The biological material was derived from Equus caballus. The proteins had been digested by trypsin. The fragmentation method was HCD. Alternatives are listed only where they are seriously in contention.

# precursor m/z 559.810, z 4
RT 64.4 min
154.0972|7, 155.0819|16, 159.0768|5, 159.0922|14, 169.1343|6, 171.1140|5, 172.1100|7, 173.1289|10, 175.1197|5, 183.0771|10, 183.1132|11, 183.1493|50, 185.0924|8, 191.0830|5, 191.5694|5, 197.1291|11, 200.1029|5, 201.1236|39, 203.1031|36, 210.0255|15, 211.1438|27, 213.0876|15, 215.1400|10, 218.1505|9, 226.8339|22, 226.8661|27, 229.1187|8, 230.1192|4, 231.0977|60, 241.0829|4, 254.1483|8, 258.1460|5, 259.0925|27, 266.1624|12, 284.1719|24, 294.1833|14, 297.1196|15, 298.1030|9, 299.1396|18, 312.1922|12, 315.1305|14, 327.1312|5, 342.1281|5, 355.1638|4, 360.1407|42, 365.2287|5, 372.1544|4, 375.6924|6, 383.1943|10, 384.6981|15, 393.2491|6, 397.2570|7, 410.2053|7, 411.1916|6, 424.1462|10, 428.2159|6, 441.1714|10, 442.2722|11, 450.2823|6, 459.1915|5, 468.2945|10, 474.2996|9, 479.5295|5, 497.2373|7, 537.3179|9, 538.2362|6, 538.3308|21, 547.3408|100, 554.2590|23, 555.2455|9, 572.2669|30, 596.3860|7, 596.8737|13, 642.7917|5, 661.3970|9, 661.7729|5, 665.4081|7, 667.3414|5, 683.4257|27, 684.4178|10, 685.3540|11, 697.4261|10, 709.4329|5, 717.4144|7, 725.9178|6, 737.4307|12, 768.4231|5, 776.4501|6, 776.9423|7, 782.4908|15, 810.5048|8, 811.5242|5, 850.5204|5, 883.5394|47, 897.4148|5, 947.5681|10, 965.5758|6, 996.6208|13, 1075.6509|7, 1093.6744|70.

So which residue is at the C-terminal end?
Lysine, symbol K.

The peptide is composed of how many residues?
21 amino acid residues.

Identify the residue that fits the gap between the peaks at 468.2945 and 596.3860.
For a gap of 128.0915, the match is lysine (K), with residue mass 128.0950.

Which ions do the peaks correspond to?
m/z 284.1719: y2 +HK
m/z 397.2570: y3 +L
m/z 468.2945: y4 +A
m/z 596.3860: y5 +K
m/z 683.4257: y6 +S
m/z 782.4908: y7 +V
m/z 883.5394: y8 +T
m/z 442.2722: y8(2+)
m/z 996.6208: y9 +L
m/z 1093.6744: y10 +P
m/z 547.3408: y10(2+)
m/z 365.2287: y10(3+)
m/z 596.8737: y11(2+) +V
m/z 661.3970: y12(2+) +E
m/z 725.9178: y13(2+) +E
m/z 776.4501: y14(2+) +T
m/z 200.1029: b2 +QA
m/z 315.1305: b3 +D
m/z 428.2159: b4 +L
m/z 572.2669: b6 +SG
m/z 685.3540: b7 +I
m/z 266.1624: y2-18
m/z 450.2823: y4-18
m/z 665.4081: y6-18
m/z 538.3308: y10-18(2+)
m/z 183.0771: b2-17
m/z 297.1196: b3-18
m/z 298.1030: b3-17
m/z 410.2053: b4-18
m/z 411.1916: b4-17
m/z 497.2373: b5-18
m/z 554.2590: b6-18
m/z 555.2455: b6-17
m/z 667.3414: b7-18
m/z 172.1100: a2
m/z 169.1343: VP-28 internal
m/z 171.1140: GI internal
m/z 173.1289: LS-28 internal
m/z 183.1132: LS-18 internal
m/z 183.1493: PL-28 internal
m/z 197.1291: VP internal
m/z 201.1236: LS internal
m/z 203.1031: TE-28 internal
m/z 211.1438: PL internal
m/z 213.0876: TE-18 internal
m/z 215.1400: IT internal
m/z 229.1187: DL internal
m/z 231.0977: TE internal
m/z 241.0829: EE-18 internal
m/z 258.1460: LSG internal
m/z 259.0925: EE internal
m/z 294.1833: PLT-18 internal
m/z 312.1922: PLT internal
m/z 342.1281: TEE-18 internal
m/z 360.1407: TEE internal

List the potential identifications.
- QADLSGITEEVPLTVSKALHK: almost certain, 99%